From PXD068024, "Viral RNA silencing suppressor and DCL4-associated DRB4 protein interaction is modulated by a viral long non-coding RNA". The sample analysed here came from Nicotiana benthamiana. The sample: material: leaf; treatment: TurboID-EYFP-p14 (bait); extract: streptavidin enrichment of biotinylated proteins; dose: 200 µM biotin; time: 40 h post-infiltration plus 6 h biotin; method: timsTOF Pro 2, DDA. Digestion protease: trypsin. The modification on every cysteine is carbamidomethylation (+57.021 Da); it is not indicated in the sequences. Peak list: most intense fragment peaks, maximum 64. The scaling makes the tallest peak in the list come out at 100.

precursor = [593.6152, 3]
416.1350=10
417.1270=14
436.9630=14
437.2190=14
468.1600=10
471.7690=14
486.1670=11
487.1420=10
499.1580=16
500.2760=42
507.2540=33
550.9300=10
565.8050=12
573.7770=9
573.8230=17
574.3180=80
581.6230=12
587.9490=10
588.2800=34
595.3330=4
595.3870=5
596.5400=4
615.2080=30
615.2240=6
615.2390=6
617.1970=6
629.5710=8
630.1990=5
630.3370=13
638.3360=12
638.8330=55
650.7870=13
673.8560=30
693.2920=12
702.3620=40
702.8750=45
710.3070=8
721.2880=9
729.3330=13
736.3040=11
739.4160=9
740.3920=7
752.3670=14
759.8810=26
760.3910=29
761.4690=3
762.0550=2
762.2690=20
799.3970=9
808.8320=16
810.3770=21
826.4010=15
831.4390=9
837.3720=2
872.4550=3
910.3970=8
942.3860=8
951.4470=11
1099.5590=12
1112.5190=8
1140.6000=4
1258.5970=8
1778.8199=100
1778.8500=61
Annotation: 471.7690 (y8^2); 500.2760 (y9^2 +G); 573.8230 (y10^2 +F); 638.3360 (y11^2 +E); 673.8560 (y12^2 +A); 702.3620 (y13^2 +G); 759.8810 (y14^2 +D); 710.3070 (b13^2); 486.1670 (b5-H2O); 615.2080 (b6-H2O); 762.2690 (b7-H2O); 650.7870 (b12-H2O^2); 587.9490 (precursor-NH3^3); 1778.8199 (precursor)
Hits: {"EMDGAEFGDRPITVNK": "99%"}
PTMs: none
Molecular formula: C75H119N21O27S
Theoretical neutral mass: 1777.8305 Da
Mass error: -3.8 ppm
Matched intensity: 34%
From protein: Glycine-rich RNA-binding protein GRP1A-like isoform X1 (LOC104227768, A0A1U7WIA6)
Position in protein: 68-83